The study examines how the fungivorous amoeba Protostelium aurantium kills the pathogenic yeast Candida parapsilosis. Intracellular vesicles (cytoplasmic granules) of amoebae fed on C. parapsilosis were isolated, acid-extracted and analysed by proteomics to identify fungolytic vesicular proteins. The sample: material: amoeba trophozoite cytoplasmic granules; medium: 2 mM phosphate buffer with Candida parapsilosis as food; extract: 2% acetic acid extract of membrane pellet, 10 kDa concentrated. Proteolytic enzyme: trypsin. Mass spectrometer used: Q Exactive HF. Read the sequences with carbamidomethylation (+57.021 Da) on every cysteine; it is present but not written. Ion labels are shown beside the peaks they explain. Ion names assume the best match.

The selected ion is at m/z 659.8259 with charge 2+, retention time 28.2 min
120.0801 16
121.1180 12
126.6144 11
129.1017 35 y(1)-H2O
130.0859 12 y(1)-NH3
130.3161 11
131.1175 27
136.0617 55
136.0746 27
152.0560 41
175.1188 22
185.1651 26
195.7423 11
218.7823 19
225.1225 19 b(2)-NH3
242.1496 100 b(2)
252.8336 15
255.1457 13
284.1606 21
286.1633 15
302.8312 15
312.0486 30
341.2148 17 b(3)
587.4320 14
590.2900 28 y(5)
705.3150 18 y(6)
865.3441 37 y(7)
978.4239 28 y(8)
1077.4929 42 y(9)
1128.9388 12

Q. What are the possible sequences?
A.
1. IQVLCDGRDDK (prob. 99%)

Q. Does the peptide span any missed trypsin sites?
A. Cleavage was missed after R8, for a total of 1.